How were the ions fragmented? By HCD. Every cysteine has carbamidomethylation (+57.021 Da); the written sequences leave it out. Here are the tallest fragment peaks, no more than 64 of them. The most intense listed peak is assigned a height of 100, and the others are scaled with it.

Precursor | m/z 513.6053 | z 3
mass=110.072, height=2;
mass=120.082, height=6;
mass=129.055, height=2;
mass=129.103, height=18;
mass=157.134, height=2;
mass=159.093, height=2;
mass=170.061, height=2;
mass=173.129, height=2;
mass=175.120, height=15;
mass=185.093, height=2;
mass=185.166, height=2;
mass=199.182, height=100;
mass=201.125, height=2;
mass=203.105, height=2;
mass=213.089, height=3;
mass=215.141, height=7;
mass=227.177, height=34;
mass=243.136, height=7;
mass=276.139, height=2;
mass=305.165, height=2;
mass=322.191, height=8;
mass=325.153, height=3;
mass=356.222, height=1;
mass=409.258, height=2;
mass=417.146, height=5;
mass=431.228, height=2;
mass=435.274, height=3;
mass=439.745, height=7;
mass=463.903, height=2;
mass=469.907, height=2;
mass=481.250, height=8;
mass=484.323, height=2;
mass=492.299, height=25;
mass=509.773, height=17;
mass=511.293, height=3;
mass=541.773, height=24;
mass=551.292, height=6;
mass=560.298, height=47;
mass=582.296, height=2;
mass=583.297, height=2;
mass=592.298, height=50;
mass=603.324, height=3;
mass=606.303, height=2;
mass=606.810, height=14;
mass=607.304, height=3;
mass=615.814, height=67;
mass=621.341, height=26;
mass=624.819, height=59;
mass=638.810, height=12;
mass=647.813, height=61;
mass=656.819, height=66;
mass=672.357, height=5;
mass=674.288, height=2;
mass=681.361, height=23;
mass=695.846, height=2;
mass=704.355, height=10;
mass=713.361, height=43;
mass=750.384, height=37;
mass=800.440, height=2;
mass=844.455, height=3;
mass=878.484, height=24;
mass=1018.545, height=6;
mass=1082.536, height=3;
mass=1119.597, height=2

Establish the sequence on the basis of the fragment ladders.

Precursor m/z = 513.6053, charge = 3+, neutral mass = 1537.794 Da.

y series read C-terminus first; origin at water plus a proton (19.018):
y1 175.120: +156.102 = R
y2 322.191: +147.071 = F
y3 435.274: +113.083 = L/I
y4 492.299: +57.025 = G
y5 621.341: +129.042 = E
y6 750.384: +129.043 = E
y7 878.484: +128.100 = K
y9 1082.536: +204.052 = tentatively G + M(+15.99), order unknown
Subtract the last y ion from the whole peptide (MH+): 456.27 = a gap, left open

From the N-terminus, the b series, with one proton (1.007) as its origin:
b2 227.177: +226.170 = possibly L/I + L/I
b3 356.222: +129.045 = E

Joining the ladders at b 356.222 and y 1082.536: 101.05 = T

That gives <gap 226.170>ET<gap 204.052>KEEGLFR; these steps do not settle the rest. L stands for leucine or isoleucine, which have the same mass.

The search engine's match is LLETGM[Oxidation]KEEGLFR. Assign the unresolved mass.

226.170 = LL (calculated 226.168)
204.052 = GM[Oxidation] (calculated 204.057)
Whole peptide: calculated 1537.781 Da, measured 1537.794.

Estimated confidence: 0.99
Marked peaks: 175.120 (y1), 322.191 (y2), 435.274 (y3), 492.299 (y4), 621.341 (y5), 750.384 (y6), 878.484 (y7), 439.745 (y7 2+), 1082.536 (y9), 541.773 (y9 2+), 592.298 (y10 2+), 656.819 (y11 2+), 713.361 (y12 2+), 227.177 (b2), 356.222 (b3), 305.165 (y2-NH3), 603.324 (y5-H2O), 431.228 (y7-NH3 2+), 1018.545 (y9-CH4SO), 509.773 (y9-CH4SO 2+), 560.298 (y10-CH4SO 2+), 583.297 (y10-H2O 2+), 624.819 (y11-CH4SO 2+), 647.813 (y11-H2O 2+), 681.361 (y12-CH4SO 2+), 704.355 (y12-H2O 2+), 199.182 (a2), 215.141 (internal-LE-CO), 243.136 (internal-LE), 276.139 (internal-M[Oxidation]K), 120.082 (imm F)